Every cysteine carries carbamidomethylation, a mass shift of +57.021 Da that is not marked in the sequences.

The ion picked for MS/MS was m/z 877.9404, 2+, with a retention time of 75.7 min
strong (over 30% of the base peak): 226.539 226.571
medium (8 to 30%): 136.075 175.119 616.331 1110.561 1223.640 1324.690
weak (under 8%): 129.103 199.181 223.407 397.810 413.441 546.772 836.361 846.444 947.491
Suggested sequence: SSQQTLYTCLDLGLR (0.90)
Calculated monoisotopic mass: 1753.8669 Da
Precursor mass error: -0.4 ppm
Intensity explained: 31%
Bonds covered: 6 of 14
From protein: valine--tRNA ligase (FOMPIDRAFT_1153714, S8DM94)
Residues whose order the peaks leave open: S1-Q4, C9-L14
Identified fragments: 1110.561 -> y9, 1324.690 -> y11, 1223.640 -> y10, 136.075 -> Imm-Y, 175.119 -> y1, 947.491 -> y8, 846.444 -> y7, 546.772 -> y9-H2O++

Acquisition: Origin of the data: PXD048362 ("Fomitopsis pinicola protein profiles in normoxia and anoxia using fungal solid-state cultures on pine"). Species of origin: Fomitopsis pinicola. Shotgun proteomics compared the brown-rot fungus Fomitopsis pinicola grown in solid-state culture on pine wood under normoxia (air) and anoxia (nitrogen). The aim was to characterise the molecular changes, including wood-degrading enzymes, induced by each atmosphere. The digesting enzyme was trypsin. Tandem mass spectra were obtained on Orbitrap Exploris 480.